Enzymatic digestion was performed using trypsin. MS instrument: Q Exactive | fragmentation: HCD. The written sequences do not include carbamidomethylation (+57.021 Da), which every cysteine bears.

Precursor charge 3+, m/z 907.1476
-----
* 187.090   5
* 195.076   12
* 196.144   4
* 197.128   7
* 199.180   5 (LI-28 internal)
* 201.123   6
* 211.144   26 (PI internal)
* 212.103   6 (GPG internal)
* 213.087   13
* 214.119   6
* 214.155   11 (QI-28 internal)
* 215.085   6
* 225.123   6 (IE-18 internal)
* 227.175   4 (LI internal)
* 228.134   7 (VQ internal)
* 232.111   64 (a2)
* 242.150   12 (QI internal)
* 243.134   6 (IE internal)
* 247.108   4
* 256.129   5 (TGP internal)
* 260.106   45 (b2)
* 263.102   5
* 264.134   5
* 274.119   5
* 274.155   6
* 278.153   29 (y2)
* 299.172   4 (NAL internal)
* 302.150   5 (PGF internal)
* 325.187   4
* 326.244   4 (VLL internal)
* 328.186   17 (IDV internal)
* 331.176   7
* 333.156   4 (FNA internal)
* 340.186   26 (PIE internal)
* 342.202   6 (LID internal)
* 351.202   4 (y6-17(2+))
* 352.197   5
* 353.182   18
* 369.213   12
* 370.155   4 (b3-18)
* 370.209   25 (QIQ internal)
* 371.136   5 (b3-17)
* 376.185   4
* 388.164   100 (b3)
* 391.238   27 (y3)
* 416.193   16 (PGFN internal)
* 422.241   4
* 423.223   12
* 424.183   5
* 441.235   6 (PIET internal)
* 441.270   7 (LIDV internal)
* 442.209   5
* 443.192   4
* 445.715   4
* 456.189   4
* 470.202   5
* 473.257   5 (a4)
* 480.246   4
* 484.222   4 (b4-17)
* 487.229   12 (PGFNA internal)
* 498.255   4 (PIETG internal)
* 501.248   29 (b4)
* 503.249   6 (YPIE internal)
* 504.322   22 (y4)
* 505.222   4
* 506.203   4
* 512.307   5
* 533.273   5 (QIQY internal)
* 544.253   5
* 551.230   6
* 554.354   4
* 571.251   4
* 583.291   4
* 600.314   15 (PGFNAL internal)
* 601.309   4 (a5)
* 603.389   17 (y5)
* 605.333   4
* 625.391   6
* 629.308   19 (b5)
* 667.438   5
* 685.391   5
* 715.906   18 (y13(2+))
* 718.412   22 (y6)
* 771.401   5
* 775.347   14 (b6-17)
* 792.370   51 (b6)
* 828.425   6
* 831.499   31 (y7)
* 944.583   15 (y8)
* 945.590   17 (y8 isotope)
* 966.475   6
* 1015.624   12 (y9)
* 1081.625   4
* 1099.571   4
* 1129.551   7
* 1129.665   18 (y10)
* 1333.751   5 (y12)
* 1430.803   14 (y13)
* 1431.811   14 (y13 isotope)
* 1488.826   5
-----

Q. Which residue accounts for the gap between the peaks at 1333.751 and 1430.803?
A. Observed 97.052, residue mass 97.053, matched to proline (P).

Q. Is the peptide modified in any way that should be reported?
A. No modification to report.

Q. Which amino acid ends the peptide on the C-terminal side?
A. Residue: lysine (K).

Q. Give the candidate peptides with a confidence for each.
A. CVQIQYPIETGPGFNALIDVLLMK - 0.99